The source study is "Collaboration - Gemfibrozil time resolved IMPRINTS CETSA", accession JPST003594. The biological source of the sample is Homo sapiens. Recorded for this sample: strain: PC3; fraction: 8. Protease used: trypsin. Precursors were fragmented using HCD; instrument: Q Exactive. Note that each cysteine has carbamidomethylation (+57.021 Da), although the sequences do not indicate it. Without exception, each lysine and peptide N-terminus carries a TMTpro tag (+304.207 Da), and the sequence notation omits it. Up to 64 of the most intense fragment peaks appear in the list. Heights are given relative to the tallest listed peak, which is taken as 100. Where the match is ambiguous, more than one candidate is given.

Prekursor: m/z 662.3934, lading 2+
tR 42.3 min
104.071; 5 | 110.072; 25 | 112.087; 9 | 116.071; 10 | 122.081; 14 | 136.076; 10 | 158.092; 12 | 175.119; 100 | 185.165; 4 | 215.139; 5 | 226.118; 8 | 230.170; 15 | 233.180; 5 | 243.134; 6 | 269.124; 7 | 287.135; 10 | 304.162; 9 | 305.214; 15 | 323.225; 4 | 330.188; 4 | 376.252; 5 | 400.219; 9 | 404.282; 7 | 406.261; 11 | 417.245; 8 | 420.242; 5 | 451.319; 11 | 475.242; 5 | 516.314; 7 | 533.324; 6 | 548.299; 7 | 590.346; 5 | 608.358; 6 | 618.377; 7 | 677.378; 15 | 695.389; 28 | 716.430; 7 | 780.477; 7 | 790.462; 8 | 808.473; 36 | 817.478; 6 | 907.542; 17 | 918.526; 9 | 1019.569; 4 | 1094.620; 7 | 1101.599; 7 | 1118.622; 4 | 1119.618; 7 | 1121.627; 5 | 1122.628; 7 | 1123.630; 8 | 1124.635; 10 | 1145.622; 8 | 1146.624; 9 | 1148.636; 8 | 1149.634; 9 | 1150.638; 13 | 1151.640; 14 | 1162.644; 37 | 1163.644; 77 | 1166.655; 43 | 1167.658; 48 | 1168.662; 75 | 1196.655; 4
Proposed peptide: TTTSLVLER
How sure: 99%
Other possibilities: none close
Chemical formula: C51[13C]7H103N13[15N]2O19
Monoisotopic mass: 1322.7730 Da
Share of listed intensity explained: 36%
Cleavages seen: 8 of 8
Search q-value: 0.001
Source protein: Single-stranded DNA-binding protein, mitochondrial (SSBP1, Q04837)
Organism: Homo sapiens
Precursor neutral mass: 1322.772 Da
Termini: one end was not made by the enzyme
Fragment assignments:
- immonium R-NH3, 112.087
- y1-NH3, 158.092
- y1, 175.119
- y2-NH3, 287.135
- y2, 304.162
- cleaved tag, 305.214
- y3-NH3, 400.219
- b1, 406.261
- y3, 417.245
- y4, 516.314
- b3-H2O, 590.346
- b3, 608.358
- b4-H2O, 677.378
- b4, 695.389
- y6, 716.430
- a5, 780.477
- b5-H2O, 790.462
- b5, 808.473
- y7, 817.478
- b6, 907.542
- y8, 918.526